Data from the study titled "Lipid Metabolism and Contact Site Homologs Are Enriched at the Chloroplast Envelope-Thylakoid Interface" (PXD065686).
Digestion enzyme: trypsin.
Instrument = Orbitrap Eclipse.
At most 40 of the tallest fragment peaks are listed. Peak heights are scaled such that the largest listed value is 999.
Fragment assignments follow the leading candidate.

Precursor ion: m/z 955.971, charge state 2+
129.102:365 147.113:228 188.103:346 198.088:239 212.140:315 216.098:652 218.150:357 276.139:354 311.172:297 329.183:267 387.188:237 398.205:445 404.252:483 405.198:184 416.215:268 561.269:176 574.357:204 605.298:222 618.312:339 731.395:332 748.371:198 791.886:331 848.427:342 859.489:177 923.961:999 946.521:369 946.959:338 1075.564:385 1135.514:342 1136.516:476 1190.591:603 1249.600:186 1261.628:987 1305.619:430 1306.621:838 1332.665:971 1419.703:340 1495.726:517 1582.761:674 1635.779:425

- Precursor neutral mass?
  1909.927 Da [(m/z − 1.00728) × 2].

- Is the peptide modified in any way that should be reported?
  No modifications to list.

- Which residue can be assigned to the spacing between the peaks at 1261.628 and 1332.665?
  The two peaks differ by 71.037; this matches alanine (A), residue mass 71.037.

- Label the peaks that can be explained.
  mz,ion
147.11,y_1
405.20,y_3
618.31,y_5
731.40,y_6
859.49,y_7
946.52,y_8
1075.56,y_9
1190.59,y_10
1261.63,y_11
1332.67,y_12
1495.73,y_13
748.37,y_13(2+)
1582.76,y_14
791.89,y_14(2+)
848.43,y_15(2+)
216.10,b_2
329.18,b_3
416.22,b_4
1635.78,b_15
129.10,y_1-H2O
387.19,y_3-H2O
198.09,b_2-H2O
311.17,b_3-H2O
398.21,b_4-H2O
561.27,b_5-H2O
188.10,a_2
946.96,parent-H2O(2+)

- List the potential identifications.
  NTLSYAADESKLNVEEK [99%]
Likely also present: M[+15.9949]KSELGLSDEDDAVSVAK/2 at m/z 955.46, with y_2 218.15, b_2 276.14, y_4 404.25, y_6 574.36, b_5 605.30, y_11 1135.51, y_13 1305.62